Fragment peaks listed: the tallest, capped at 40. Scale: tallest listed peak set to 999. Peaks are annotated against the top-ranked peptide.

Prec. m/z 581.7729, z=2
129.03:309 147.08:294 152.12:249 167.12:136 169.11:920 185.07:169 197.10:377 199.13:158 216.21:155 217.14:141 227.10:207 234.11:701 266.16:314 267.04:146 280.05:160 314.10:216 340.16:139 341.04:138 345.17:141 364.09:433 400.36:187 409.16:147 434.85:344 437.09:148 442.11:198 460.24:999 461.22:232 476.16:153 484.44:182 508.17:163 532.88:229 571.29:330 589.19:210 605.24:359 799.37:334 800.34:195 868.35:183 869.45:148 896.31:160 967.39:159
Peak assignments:
- 147.08: y1 +K
- 234.11: y2 +S
- 460.24: y4 +EP
- 799.37: y7 +EPL
- 400.36: y7^2
- 896.31: y8 +P
- 267.04: b2 +VS(ph)
- 364.09: b3 +P
- 129.03: y1-H2O
- 314.10: y3-NH3
- 442.11: y4-H2O
- 169.11: b2-H3PO4
- 266.16: b3-H3PO4
- 476.16: b4-NH3
- 605.24: b6-H3PO4
- 532.88: parent-H3PO4^2
- 461.22: y4 13C
- 800.34: y7 13C
Assignment: VS(ph)PEPLEPSK
Confidence: 0.95
Modifications: phosphorylation on S2
Calculated monoisotopic mass: 1161.5319 Da
Mass error: -0.5 ppm
Cleavages seen: 5 of 9
Precursor neutral mass: 1161.531 Da

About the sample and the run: The sample under study is from Mus musculus. Conditions of this sample: material: endothelial cells; extract: phosphopeptide enrichment, Fe-NTA. What were the spectra measured on? Orbitrap Fusion Lumos. Fragment masses are of low resolution, good to about 0.5 m/z.